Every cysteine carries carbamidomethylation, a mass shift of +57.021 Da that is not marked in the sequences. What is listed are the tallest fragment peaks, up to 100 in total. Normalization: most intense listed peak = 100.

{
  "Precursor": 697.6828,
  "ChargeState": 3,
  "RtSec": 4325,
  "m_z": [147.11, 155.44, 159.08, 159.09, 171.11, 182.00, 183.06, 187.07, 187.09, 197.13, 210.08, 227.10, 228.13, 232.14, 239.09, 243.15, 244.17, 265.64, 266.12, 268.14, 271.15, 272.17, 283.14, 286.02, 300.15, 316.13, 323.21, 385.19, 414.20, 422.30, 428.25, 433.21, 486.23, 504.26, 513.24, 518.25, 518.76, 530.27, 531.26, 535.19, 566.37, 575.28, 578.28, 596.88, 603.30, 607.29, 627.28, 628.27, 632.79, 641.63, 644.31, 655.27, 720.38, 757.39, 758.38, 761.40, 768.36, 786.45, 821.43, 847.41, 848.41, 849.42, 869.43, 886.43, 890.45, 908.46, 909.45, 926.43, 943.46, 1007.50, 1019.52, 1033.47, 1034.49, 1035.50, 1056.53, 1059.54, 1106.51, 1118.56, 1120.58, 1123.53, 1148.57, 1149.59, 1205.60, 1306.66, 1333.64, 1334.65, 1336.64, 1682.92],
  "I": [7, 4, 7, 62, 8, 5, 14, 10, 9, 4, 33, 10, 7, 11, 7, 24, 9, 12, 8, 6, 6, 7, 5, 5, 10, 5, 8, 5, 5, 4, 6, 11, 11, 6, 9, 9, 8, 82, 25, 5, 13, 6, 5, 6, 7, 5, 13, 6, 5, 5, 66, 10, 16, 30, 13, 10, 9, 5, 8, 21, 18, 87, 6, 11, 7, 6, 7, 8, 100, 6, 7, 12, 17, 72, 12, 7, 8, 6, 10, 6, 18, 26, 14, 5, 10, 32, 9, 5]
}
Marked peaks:
- int(GE-28), 159.08
- imm. W, 159.09
- int(GL), 171.11
- int(GE), 187.07
- int(IN), 228.13
- y2, 232.14
- y5(2+), 265.64
- b2, 268.14
- int(PGQ), 283.14
- int(GLE), 300.15
- int(EW), 316.13
- int(GEIN), 414.20
- y4, 433.21
- int(GLEW), 486.23
- y5-17, 513.24
- b9(2+), 518.25
- y5, 530.27
- b11(2+), 603.30
- b6, 607.29
- y6-17, 627.28
- y6, 644.31
- b7, 720.38
- y7, 757.39
- b8, 849.42
- y8, 886.43
- y9-17, 926.43
- y9, 943.46
- a9, 1007.50
- b9, 1035.50
- y10, 1056.53
- a10, 1120.58
- b10, 1148.57
- b11, 1205.60
- b12, 1334.65
Likeliest peptide: [Gln->pyro-Glu]-QRPGQGLEWIGEINPSNGR (0.99)
Modified residues: cyclisation to pyroglutamate on the N-terminus
Molecular formula: C90H139N29O29
Calculated monoisotopic mass: 2090.0293 Da
Matched intensity: 61%
Bonds covered: 12 of 18
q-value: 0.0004
Order not shown by the fragments: Q1-R2, P3-G6, S16-N17, G18-R19

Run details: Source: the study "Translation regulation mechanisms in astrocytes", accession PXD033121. Taxon: Mus musculus. For digestion, trypsin was used. The spectra come from Q Exactive HF, and fragmentation was by HCD.